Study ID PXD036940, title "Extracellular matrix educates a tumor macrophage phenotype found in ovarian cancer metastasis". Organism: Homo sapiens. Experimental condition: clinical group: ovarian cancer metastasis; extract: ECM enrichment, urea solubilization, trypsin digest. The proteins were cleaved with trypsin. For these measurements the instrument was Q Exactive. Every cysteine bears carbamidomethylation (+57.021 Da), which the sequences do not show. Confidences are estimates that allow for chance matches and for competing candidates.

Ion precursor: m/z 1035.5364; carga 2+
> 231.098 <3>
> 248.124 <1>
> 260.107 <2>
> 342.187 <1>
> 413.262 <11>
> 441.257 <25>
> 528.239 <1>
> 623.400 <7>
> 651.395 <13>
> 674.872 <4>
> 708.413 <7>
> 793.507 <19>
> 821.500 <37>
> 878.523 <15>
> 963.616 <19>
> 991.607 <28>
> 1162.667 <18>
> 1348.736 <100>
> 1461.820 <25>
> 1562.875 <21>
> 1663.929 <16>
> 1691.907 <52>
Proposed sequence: RGGAVPIGIGIGNADITEMQT
Confidence: 0.99
Other contenders: none found
Modifications: none
Elemental formula: C87H148N26O30S
Theoretical neutral mass: 2069.0575 Da
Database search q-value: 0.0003
From protein: Collagen alpha-3(VI) chain (COL6A3, P12111)
Measured neutral mass: 2069.058 Da
Annotated peaks: y2+ at 248.124, b4+ at 342.187, b5+ at 441.257, b7+ at 651.395, b8+ at 708.413, b9+ at 821.500, b10+ at 878.523, b11+ at 991.607, b13+ at 1162.667, b15+ at 1348.736, b15++ at 674.872, b16+ at 1461.820, b17+ at 1562.875, b18+ at 1691.907, y2-NH3+ at 231.098, a5+ at 413.262, a7+ at 623.400, a9+ at 793.507, a11+ at 963.616, int. MQ at 260.107